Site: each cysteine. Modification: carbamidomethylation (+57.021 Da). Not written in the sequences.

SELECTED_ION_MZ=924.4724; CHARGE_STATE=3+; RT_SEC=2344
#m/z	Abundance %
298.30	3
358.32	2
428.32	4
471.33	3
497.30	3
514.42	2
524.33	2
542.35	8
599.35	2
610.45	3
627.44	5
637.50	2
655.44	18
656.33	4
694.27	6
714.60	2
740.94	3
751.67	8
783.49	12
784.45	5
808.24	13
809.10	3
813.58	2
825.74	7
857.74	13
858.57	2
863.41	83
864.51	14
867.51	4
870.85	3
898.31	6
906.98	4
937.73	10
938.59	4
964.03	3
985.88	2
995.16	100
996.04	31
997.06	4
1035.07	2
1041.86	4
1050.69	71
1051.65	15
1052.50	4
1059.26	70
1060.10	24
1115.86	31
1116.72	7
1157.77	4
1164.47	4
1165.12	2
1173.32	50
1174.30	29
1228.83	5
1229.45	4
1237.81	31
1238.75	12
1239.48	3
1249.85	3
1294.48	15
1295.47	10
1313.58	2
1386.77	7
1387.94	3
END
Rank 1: AILEDIQN[Deamidated]CVLDGELDEIKDLVQK (85%); else AILEDIQNCVLDGELDEIKDLVQ[Deamidated]K (5%)
PTMs: deamidation on N8
Molecular formula: C119H199N29O44S
Error: +0.3 ppm
Share of listed intensity explained: 60%
Backbone bonds with an ion: 11 of 23
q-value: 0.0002
Order not shown by the fragments: A1-I2, G13-K24
Fragment assignments under the best match: 1386.77 y12, 751.67 y13++ +D, 808.24 y14++ +L, 857.74 y15++ +V, 937.73 y16++ +C, 995.16 y17++ +N[Deamidated], 1059.26 y18++ +Q, 1115.86 y19++ +I, 1173.32 y20++ +D, 1237.81 y21++ +E, 1294.48 y22++ +L, 863.41 y22+++, 298.30 b3 +AIL, 542.35 b5 +ED, 655.44 b6 +I, 783.49 b7 +Q, 1157.77 b10 +N[Deamidated]CV, 524.33 b5-H2O, 637.50 b6-H2O, 656.33 b6 M+1, 784.45 b7 M+1, 1387.94 y12 M+1

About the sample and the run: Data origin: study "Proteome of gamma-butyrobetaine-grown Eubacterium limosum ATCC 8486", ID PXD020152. The sample was sourced from Eubacterium limosum. Peptides were generated by digestion with trypsin. Instrument for these spectra: Orbitrap Fusion. Low-resolution MS/MS; allow 0.5 m/z on fragment masses.